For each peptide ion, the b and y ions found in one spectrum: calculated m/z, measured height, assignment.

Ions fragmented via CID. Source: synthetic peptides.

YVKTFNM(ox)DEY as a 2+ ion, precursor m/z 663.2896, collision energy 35
263.1390	29	b2
311.1237	3	y2
377.2001	4	b6²⁺
391.2340	12	b3
426.1507	5	y3
492.2816	9	b4
508.2313	13	b8²⁺
532.2237	5	y8²⁺
573.1861	100	y4
581.7579	2	y9²⁺
639.3501	27	b5
687.2290	26	y5
753.3930	18	b6
834.2974	8	y6
900.4284	19	b7
935.3452	56	y7
1015.4553	20	b8
1063.4401	91	y8
1144.4979	45	b9
1162.5085	3	y9

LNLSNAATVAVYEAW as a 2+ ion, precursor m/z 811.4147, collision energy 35
276.1343	8	y2
341.2183	2	b3
405.1768	5	y3
428.2504	1	b4
542.2933	3	b5
568.2402	25	y4
613.3304	6	b6
667.3086	25	y5
684.3675	9	b7
738.3457	100	y6
785.4152	9	b8
837.4141	12	y7
884.4836	83	b9
938.4618	17	y8
955.5208	11	b10
1009.4989	7	y9
1054.5891	20	b11
1080.5360	3	y10
1194.5790	2	y11
1217.6525	10	b12
1346.6951	11	b13
1417.7322	16	b14

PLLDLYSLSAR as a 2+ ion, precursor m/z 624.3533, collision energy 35
211.1441	29	b2
246.1561	6	y2
324.2282	15	b3
333.1881	20	y3
348.6874	24	y6²⁺
405.2294	1	y7²⁺
439.2551	48	b4
446.2722	19	y4
519.2849	5	y9²⁺
533.3042	58	y5
552.3392	44	b5
575.8270	7	y10²⁺
696.3675	100	y6
715.4025	17	b6
802.4345	7	b7
809.4516	55	y7
915.5186	7	b8
924.4785	71	y8
1002.5506	6	b9
1037.5626	100	y9
1073.5878	4	b10
1150.6466	7	y10